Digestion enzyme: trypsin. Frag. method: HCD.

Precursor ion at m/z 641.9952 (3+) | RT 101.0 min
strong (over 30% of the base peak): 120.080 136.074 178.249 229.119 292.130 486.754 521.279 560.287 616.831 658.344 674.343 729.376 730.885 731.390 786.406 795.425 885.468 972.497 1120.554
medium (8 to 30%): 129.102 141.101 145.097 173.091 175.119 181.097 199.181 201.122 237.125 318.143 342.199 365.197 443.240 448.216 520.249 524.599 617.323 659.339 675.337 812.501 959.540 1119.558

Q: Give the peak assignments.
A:
- y1, 175.119
- y5, 521.279
- y6, 658.344
- y7, 729.376
- y7^2, 365.197
- y9, 885.468
- y9^2, 443.240
- y10, 972.497
- y10^2, 486.754
- y11, 1119.558
- y11^2, 560.287
- y12^2, 616.831
- y13^2, 674.343
- y14^2, 730.885
- b2, 173.091
- y15-NH3^2, 786.406
- b3-H2O, 318.143
- a2, 145.097
- internal LD-CO, 201.122
- internal LD, 229.119
- internal YQ, 292.130
- immonium F, 120.080
- immonium Y, 136.074
- y14^2 isotope, 731.390
- y11 isotope, 1120.554

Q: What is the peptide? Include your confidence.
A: ATYQLDLFSGVAHGFAAR (high, 99%)

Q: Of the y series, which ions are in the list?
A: y1, y5, y6, y7, y9, y10, y11, y12, y13 and y14.